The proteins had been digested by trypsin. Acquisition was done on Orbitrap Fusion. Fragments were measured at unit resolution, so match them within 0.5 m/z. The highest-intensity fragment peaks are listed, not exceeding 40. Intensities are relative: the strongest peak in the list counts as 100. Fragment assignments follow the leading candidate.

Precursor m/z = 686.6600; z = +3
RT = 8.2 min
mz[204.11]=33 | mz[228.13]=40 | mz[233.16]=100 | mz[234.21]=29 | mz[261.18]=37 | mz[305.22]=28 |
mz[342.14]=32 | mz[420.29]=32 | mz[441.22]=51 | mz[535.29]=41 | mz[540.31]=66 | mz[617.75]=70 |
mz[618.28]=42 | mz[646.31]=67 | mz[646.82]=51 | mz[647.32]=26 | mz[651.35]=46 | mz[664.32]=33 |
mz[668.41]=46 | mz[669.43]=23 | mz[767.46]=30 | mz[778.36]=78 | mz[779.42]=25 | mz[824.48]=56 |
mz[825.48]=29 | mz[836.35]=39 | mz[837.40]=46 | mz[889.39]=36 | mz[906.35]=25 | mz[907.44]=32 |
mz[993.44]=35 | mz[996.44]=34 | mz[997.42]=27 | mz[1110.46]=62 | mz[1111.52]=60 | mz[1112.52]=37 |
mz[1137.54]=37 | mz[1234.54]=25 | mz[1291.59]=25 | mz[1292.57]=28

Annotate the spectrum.
204.11 is y2, 420.29 is y4, 535.29 is y5, 664.32 is y6, 778.36 is y7, 906.35 is y8, 993.44 is y9, 1137.54 is y11, 1234.54 is y12, 617.75 is y12(2+), 1291.59 is y13, 646.31 is y13(2+), 668.41 is b6, 767.46 is b7, 824.48 is b8, 651.35 is b6-17, 228.13 is b2 or b4(2+), 669.43 is b6 isotope, 779.42 is y7 isotope, 825.48 is b8 isotope

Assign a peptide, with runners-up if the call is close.
VKPEDVVGPGSSQNEDSEGK [0.99]

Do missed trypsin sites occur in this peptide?
There are none.

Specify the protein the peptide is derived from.
Uncharacterized protein (Nmar_0712, A9A4B9), residues 92 to 111.

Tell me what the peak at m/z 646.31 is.
That peak, m/z 646.31, is y13(2+): the last 13 residues (GPGSSQNEDSEGK), charge 2+.